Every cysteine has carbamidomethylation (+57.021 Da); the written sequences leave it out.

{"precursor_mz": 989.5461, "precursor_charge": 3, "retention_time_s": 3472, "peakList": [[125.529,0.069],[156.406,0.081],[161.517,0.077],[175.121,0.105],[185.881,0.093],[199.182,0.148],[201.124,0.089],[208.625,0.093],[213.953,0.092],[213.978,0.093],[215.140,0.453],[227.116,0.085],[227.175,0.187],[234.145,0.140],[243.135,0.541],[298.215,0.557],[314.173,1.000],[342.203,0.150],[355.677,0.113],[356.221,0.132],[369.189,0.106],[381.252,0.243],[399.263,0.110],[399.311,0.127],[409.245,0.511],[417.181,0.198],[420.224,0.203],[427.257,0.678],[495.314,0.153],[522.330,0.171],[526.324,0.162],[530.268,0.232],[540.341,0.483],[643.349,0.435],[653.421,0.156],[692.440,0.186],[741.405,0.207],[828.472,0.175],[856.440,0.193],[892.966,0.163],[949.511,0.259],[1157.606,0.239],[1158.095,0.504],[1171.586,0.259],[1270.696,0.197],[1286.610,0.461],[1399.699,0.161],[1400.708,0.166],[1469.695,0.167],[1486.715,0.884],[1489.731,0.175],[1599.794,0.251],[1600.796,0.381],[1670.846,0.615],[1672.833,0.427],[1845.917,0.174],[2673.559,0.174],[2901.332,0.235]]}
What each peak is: y(2) (234.145); internal-LIA (298.215); y(3) (420.224); y(6) (741.405); y(7) (856.440); y(10) (1171.586); y(11) (1286.610); y(12) (1399.699); y(12) M+1 (1400.708); y(13)-NH3 (1469.695); y(13) (1486.715); y(14) (1599.794); y(14) M+1 (1600.796); y(15) (1670.846)
Hits:
1. PEFAKRNVKLIALSIDSVEDHLAWSK: 90%
Molecular formula: C135H216N36O39
Calculated monoisotopic mass: 2965.6025 Da
Backbone bonds with an ion: 10 of 25
Source protein: Peroxiredoxin-6 (PRDX6, P30041)
Species: Homo sapiens
Measured neutral mass: 2965.616 Da
Residues whose order the peaks leave open: P1-I11, S17-E19, H21-A23, S25-K26

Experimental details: In terms of species, the sample is from Homo sapiens. Fragmentation = HCD.